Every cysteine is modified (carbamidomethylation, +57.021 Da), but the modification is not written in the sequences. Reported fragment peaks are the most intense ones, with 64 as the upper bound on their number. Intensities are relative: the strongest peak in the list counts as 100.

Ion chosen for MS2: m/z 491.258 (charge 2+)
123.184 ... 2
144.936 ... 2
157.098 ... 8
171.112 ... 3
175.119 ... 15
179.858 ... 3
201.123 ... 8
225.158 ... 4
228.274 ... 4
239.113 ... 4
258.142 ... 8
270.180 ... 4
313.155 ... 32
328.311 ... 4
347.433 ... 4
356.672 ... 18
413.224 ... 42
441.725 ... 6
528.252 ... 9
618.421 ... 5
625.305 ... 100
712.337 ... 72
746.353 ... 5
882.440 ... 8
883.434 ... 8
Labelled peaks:
- y1, 175.119
- y3, 413.224
- y4, 528.252
- y5, 625.305
- y5 2+, 313.155
- y6, 712.337
- y6 2+, 356.672
- y8, 882.440
- y8 2+, 441.725
- b2, 157.098
- b3, 270.180
- internal GI, 171.112
- internal IS, 201.123
- internal TH, 239.113
- internal GIS, 258.142
Likeliest peptide: VGISPDTHR
Est. probability: 99%
PTMs: none
Molecular formula: C41H68N14O14
Share of listed intensity explained: 89%
Bonds covered: 7 of 8
Order not shown by the fragments: T7-H8

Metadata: This one is from Homo sapiens. Protein digestion was performed with trypsin. MS/MS fragmentation: HCD.